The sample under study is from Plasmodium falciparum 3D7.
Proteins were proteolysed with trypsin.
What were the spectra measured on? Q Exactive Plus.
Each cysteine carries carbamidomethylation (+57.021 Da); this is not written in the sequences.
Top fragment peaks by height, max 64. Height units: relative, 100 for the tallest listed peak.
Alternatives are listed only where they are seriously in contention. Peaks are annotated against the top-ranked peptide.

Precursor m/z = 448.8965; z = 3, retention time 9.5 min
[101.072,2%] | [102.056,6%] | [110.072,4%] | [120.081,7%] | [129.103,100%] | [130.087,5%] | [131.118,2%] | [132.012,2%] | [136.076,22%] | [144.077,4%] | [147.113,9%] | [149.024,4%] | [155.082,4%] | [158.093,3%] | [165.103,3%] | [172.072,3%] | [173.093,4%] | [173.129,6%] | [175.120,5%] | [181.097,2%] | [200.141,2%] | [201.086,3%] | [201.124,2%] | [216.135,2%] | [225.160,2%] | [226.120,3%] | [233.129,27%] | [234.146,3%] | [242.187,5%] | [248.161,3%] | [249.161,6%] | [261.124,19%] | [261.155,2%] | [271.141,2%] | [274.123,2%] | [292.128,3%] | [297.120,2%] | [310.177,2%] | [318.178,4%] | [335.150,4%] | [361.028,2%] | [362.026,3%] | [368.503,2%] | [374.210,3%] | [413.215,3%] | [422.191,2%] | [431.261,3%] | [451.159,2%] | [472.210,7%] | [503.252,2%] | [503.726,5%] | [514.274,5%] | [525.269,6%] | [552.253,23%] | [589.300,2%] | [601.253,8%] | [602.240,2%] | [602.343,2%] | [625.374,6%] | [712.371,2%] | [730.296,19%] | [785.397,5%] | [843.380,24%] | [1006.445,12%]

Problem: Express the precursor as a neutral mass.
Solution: Applying (m/z − 1.00728) × 3 yields 1343.668 Da.

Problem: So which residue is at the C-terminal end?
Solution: Arginine, R.

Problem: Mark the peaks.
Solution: y1 +R 175.120; y2 +C 335.150; y3 +H 472.210; y4 +E 601.253; y5 +E 730.296; y6 +I 843.380; y6^2 422.191; y7 +Y 1006.445; y7^2 503.726; y8^2 +P 552.253; y8^3 368.503; b2 +LK 242.187; y1-17 158.093; y4-18^2 292.128; b2-17 225.160; PYI internal 374.210; PYIE internal 503.252; immonium E 102.056; immonium H 110.072; immonium Y 136.076

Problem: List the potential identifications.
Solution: LKPYIEEHCR
Est. probability: 99%